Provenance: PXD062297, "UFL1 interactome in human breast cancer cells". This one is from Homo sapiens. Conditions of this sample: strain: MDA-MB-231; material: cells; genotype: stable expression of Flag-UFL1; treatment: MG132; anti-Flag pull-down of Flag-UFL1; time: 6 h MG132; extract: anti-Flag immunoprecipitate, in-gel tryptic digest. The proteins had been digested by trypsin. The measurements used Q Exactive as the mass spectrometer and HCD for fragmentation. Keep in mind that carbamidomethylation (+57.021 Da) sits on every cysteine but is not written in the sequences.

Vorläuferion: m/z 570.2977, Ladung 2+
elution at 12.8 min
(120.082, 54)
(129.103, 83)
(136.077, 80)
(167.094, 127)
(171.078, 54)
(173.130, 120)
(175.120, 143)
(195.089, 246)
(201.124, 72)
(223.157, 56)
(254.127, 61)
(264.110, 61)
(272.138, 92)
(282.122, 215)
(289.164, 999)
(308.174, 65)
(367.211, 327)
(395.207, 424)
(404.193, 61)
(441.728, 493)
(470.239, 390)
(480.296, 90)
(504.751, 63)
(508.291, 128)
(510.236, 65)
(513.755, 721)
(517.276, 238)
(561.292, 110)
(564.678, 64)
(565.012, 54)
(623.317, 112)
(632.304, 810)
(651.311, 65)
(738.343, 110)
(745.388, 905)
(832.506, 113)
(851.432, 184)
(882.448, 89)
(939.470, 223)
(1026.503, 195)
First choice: ISGHIDLDNR (confidence 0.99)
Elemental formula: C47H78N16O17
Explained intensity: 90%
Backbone bonds with an ion: 9 of 9
Peptide ends: one end was not made by the enzyme
Order not shown by the fragments: none
Ions assigned:
m/z 289.16: y(2)
m/z 745.39: y(6)
m/z 632.30: y(5)
m/z 513.76: y(9)^2
m/z 441.73: y(7)^2
m/z 395.21: b(4)
m/z 470.24: y(8)^2
m/z 367.21: a(4)
m/z 195.09: internal GH
m/z 517.28: y(4)
m/z 939.47: y(8)
m/z 282.12: internal SGH
m/z 1026.50: y(9)
m/z 851.43: b(8)
m/z 175.12: y(1)
m/z 508.29: b(5)
m/z 167.09: internal GH-CO
m/z 173.13: a(2)
m/z 623.32: b(6)
m/z 561.29: parent-H2O^2
m/z 272.14: y(2)-NH3
m/z 480.30: a(5)
m/z 882.45: y(7)
m/z 201.12: b(2)
m/z 308.17: internal GHI
m/z 504.75: y(9)-H2O^2
m/z 264.11: internal SGH-H2O
m/z 404.19: y(3)